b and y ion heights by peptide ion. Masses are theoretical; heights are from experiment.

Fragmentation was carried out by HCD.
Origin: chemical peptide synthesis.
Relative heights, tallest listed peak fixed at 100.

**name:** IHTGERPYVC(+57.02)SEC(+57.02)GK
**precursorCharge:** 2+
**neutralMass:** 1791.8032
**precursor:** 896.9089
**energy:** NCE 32
|mass|INTENSITY|assignment|
|---:|---:|---:|
|147.113|12|y1|
|204.134|37|y2|
|251.150|100|b2|
|352.198|22|b3|
|364.165|73|y3|
|493.208|11|y4|
|580.240|28|y5|
|607.293|6|b10 2+|
|694.363|35|b6|
|715.330|7|b12 2+|
|740.270|31|y6|
|771.837|43|y13 2+|
|795.345|11|b13 2+|
|823.856|13|b14 2+|
|839.339|12|y7|
|840.367|82|y14 2+|
|954.479|12|b8|
|1053.548|26|b9|
|1099.455|27|y9|
|1213.578|14|b10|
|1255.556|11|y10|
|1300.610|11|b11|
|1429.653|42|b12|
|1441.620|27|y12|
|1542.667|66|y13|
|1646.705|6|b14|
//

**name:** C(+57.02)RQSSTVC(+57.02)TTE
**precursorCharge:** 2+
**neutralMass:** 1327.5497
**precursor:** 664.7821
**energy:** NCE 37
|mass|INTENSITY|assignment|
|---:|---:|---:|
|148.060|40|y1|
|249.108|77|y2|
|310.134|2|b5 2+|
|317.139|13|b2|
|350.156|5|y3|
|360.658|5|b6 2+|
|410.193|4|b7 2+|
|445.198|6|b3|
|510.186|6|y4|
|532.230|12|b4|
|591.255|5|b10 2+|
|619.262|17|b5|
|720.309|84|b6|
|819.378|100|b7|
|979.408|33|b8|
|1080.456|11|b9|
//

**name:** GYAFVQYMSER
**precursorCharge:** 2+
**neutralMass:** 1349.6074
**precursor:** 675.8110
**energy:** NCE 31
|mass|INTENSITY|assignment|
|---:|---:|---:|
|175.119|15|y1|
|221.092|66|b2|
|292.129|75|b3|
|304.162|5|y2|
|391.194|23|y3|
|407.182|1|y6 2+|
|439.198|11|b4|
|456.716|2|y7 2+|
|522.234|23|y4|
|530.250|1|y8 2+|
|538.266|4|b5|
|666.325|1|b6|
|685.297|56|y5|
|813.356|100|y6|
|829.388|1|b7|
|912.424|78|y7|
|1059.493|44|y8|
|1130.530|30|y9|
//

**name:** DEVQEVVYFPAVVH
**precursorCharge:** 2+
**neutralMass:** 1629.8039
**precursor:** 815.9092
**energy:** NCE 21
|mass|INTENSITY|assignment|
|---:|---:|---:|
|156.077|14|y1|
|245.077|25|b2|
|255.145|9|y2|
|344.145|23|b3|
|354.214|3|y3|
|472.204|19|b4|
|522.303|63|y5|
|601.246|52|b5|
|644.340|20|y11 2+|
|669.372|59|y6|
|693.874|11|y12 2+|
|700.315|66|b6|
|758.396|6|y13 2+|
|799.383|49|b7|
|832.435|100|y7|
|931.504|90|y8|
|962.447|25|b8|
|1030.572|35|y9|
|1109.515|15|b9|
|1159.615|28|y10|
|1287.673|8|y11|
//

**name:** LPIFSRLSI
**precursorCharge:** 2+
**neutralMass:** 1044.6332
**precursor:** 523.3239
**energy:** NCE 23
|mass|INTENSITY|assignment|
|---:|---:|---:|
|132.102|1|y1|
|211.144|19|b2|
|219.134|3|y2|
|324.228|7|b3|
|332.218|1|y3|
|357.719|1|b6 2+|
|361.713|1|y6 2+|
|414.261|1|b7 2+|
|418.255|5|y7 2+|
|457.777|8|b8 2+|
|466.782|100|y8 2+|
|471.297|3|b4|
|488.319|1|y4|
|558.329|1|b5|
|575.351|10|y5|
|714.430|1|b6|
|722.420|24|y6|
|827.514|1|b7|
|835.504|20|y7|
|914.546|1|b8|
|932.556|8|y8|
//

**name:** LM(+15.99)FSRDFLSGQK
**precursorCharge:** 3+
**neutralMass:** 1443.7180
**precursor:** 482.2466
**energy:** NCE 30
|mass|INTENSITY|assignment|
|---:|---:|---:|
|147.113|12|y1|
|261.127|8|b2|
|275.171|2|y2|
|332.193|5|y3|
|383.681|3|b6 2+|
|408.195|1|b3|
|419.225|18|y4|
|457.215|1|b7 2+|
|475.756|1|y8 2+|
|519.272|12|y9 2+|
|532.309|5|y5|
|592.807|100|y10 2+|
|666.324|52|y11 2+|
|679.377|3|y6|
|794.404|2|y7|
|913.424|8|b7|
|1026.508|1|b8|
|1170.561|1|b10|
//

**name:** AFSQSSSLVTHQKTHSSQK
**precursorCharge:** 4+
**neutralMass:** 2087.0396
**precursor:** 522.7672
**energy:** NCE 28
|mass|INTENSITY|assignment|
|---:|---:|---:|
|147.113|6|y1|
|219.113|27|b2|
|306.145|4|b3|
|394.539|4|y10 3+|
|449.235|4|y4|
|501.591|6|b14 3+|
|540.781|6|y9 2+|
|552.288|42|y15 3+|
|591.305|15|y10 2+|
|594.975|8|y16 3+|
|608.267|4|b6|
|623.985|39|y17 3+|
|640.839|13|y11 2+|
|697.381|8|y12 2+|
|740.897|21|y13 2+|
|784.413|28|y14 2+|
|827.929|100|y15 2+|
|935.474|6|y17 2+|
//

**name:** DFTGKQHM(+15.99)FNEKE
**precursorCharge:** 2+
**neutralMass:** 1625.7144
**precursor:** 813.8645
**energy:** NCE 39
|mass|INTENSITY|assignment|
|---:|---:|---:|
|148.060|17|y1|
|263.103|85|b2|
|276.155|100|y2|
|339.166|8|b6 2+|
|364.150|20|b3|
|405.198|20|y3|
|407.696|19|b7 2+|
|421.172|7|b4|
|519.241|20|y4|
|549.267|9|b5|
|666.309|20|y5|
|677.325|33|b6|
|814.384|35|b7|
|950.404|10|y7|
//

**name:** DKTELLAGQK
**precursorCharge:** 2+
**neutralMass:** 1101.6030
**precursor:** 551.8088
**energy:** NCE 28
|mass|INTENSITY|assignment|
|---:|---:|---:|
|147.113|26|y1|
|244.129|54|b2|
|275.171|3|y2|
|332.193|15|y3|
|345.177|16|b3|
|403.230|22|y4|
|474.219|11|b4|
|494.295|38|y9 2+|
|516.314|22|y5|
|587.304|9|b5|
|629.398|24|y6|
|700.388|5|b6|
|758.441|35|y7|
|771.425|7|b7|
|859.488|100|y8|
//

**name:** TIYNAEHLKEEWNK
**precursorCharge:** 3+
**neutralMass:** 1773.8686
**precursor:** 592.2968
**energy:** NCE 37
|mass|INTENSITY|assignment|
|---:|---:|---:|
|147.113|58|y1|
|215.139|100|b2|
|261.156|97|y2|
|378.202|2|b3|
|417.211|2|y6 2+|
|447.235|46|y3|
|542.283|43|y8 2+|
|563.282|2|b5|
|576.278|24|y4|
|606.804|14|y9 2+|
|642.323|37|y10 2+|
|699.344|46|y11 2+|
|705.320|48|y5|
|780.876|85|y12 2+|
|833.415|61|y6|
|837.418|12|y13 2+|
|946.499|41|y7|
|1083.558|45|y8|
|1212.601|13|y9|
|1283.638|13|y10|
//